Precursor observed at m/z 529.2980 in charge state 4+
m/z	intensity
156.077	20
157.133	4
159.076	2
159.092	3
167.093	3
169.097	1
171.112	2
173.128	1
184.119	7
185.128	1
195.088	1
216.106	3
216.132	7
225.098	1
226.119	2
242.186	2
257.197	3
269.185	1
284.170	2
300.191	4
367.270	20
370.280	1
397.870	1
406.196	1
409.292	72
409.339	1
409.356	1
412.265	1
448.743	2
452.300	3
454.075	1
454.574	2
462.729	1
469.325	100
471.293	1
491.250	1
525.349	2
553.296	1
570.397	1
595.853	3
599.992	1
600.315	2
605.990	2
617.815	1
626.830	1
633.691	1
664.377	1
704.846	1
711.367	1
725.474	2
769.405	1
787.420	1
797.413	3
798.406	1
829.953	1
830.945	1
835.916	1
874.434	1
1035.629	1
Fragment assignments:
156.077,y1
284.170,y2
412.265,y3
525.349,y4
725.474,y6
595.853,y11++
664.377,y12++
553.296,y15+++
605.990,y17+++
171.112,b2
787.420,b8
462.729,b9++
491.250,b10++
626.830,b13++
769.405,b8-H2O
617.815,b13-H2O++
159.092,imm W
Sequence: GLKSASWGHGIASHSLIKKH
Probability correct: 0.90
Modifications: none; Calculated mass: 2113.1545 Da; Share of listed intensity explained: 15%; Bond coverage: 12 of 19; Organism: Hermetia illucens; Observed mass: 2113.163 Da

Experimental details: Sample origin: Hermetia illucens. Conditions of this sample: material: whole larvae; time: fifth-instar larvae, 24 h after challenge; treatment: untreated control; extract: 8 M urea lysate, ultrafiltration filtrate (peptides). The analysis was done without digesting the sample with a protease. Acquisition: HCD on Q Exactive HF-X.